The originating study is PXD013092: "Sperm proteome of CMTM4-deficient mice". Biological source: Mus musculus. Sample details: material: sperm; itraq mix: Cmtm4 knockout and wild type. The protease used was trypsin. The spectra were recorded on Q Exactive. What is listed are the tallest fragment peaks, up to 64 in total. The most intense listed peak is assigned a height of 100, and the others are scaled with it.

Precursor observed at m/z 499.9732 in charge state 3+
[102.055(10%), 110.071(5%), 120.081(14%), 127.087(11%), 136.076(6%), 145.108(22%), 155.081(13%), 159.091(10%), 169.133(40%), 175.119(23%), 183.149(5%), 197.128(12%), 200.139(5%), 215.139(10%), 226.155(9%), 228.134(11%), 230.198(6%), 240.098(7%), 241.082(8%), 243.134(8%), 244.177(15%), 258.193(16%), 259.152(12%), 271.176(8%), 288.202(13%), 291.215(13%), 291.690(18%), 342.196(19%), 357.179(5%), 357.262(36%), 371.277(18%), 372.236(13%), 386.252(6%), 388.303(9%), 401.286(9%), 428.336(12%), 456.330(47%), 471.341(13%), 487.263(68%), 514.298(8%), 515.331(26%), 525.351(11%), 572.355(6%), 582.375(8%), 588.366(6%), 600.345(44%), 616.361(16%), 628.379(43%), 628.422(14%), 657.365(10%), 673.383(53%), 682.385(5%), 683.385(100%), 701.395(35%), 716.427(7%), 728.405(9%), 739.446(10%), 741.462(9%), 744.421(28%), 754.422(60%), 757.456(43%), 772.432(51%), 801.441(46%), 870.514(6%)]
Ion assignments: 175.119 = y1, 288.202 = y2, 401.286 = y3, 515.331 = y4, 757.456 = y6, 258.193 = b1, 371.277 = b2, 628.379 = b4, 741.462 = b5, 271.176 = y2-NH3, 739.446 = y6-H2O, 230.198 = a1, 471.341 = a3, 357.179 = internal ELN, 102.055 = immonium E, 145.108 = tag ion
Top candidate: (+144.10)-ILQEIELNIIR, near certain, 99%
PTMs: an iTRAQ 4-plex tag on the N-terminus | Molecular formula: C65[13C]3H120N17[15N]O19 | Theoretical neutral mass: 1496.9048 Da | Observed mass: 1496.898 Da